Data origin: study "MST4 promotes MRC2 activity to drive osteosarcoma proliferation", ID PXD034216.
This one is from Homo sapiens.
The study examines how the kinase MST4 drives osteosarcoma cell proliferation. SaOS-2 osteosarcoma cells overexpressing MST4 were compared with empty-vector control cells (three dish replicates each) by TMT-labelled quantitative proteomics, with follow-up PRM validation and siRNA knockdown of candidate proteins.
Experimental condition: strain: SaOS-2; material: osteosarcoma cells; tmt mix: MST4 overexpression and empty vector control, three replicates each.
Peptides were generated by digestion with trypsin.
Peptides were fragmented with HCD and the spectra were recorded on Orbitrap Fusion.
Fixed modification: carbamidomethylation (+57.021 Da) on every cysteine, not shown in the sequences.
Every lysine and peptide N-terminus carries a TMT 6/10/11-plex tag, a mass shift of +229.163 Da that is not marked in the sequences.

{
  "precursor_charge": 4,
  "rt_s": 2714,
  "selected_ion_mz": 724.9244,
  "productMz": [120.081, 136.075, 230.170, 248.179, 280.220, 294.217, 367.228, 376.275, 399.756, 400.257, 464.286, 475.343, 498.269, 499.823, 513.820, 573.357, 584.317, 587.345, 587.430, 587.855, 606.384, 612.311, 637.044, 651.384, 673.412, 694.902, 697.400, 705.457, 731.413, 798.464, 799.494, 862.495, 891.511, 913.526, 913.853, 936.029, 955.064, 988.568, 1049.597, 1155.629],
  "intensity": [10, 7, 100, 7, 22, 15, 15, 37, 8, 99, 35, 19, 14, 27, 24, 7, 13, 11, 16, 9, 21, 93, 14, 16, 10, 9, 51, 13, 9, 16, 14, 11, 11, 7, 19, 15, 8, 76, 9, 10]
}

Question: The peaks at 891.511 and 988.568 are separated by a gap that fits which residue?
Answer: The separation is 97.057, consistent with proline (P) at residue mass 97.053.

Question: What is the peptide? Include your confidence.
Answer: KPDQVFQSYKPGEVMVK - 99%

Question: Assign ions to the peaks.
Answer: {"y1 +K": 376.275, "y2 +V": 475.343, "y3 +M": 606.384, "y4 +V": 705.457, "y6 +GE": 891.511, "y7 +P": 988.568, "y8++ +K": 673.412, "y10++ +SY": 798.464, "y11++ +Q": 862.495, "y12++ +F": 936.029, "y14++ +QV": 1049.597, "y16++ +PD": 1155.629, "b1 +K": 587.430, "b1++": 294.217, "b3++ +PD": 400.257, "b4++ +Q": 464.286, "b5++ +V": 513.820, "b6++ +F": 587.345, "b7++ +Q": 651.384, "b8++ +S": 694.902, "b10++ +YK": 955.064, "b10+++": 637.044, "b13+++ +PGE": 731.413, "immonium F": 120.081, "immonium Y": 136.075, "intact tag": 230.170}

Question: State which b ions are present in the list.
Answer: b1, b3, b4, b5, b6, b7, b8, b10 and b13.

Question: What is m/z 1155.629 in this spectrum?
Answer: m/z 1155.629 represents y16++, namely the last 16 residues (PDQVFQSYKPGEVMVK), charge 2+.